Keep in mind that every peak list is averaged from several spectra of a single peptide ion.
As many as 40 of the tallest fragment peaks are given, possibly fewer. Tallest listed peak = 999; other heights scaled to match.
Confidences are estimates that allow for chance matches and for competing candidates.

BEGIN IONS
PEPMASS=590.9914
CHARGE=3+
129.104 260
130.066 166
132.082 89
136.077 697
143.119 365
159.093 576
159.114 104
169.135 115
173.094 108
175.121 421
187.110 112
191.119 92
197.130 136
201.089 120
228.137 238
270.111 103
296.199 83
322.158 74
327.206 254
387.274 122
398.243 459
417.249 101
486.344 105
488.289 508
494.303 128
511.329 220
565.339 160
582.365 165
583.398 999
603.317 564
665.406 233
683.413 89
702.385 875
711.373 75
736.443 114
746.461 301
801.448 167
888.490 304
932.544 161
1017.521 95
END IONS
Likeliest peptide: (cam)-LGVALATAESVVDAIER
Estimated confidence: 99%
Backbone bonds with an ion: 14 of 16
From protein: Formate-dependent phosphoribosylglycinamide formyltransferase (purT, P33221)
Protein's organism: Escherichia coli
Residues whose order the peaks leave open: L1-G2, I15-E16
Interpreted peaks:
m/z 175.12: y1
m/z 417.25: y3
m/z 488.29: y4
m/z 603.32: y5
m/z 702.39: y6
m/z 801.45: y7
m/z 888.49: y8
m/z 1017.52: y9
m/z 228.14: b2
m/z 327.21: b3
m/z 398.24: b4
m/z 511.33: b5
m/z 582.37: b6
m/z 683.41: b7
m/z 665.41: b7-H2O
m/z 736.44: b8-H2O
m/z 143.12: a1
m/z 159.11: int. SV-CO
m/z 173.09: int. AT
m/z 187.11: int. SV
m/z 201.09: int. AE

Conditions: Sampled organism(s): Escherichia coli. Peptide fragmentation: HCD.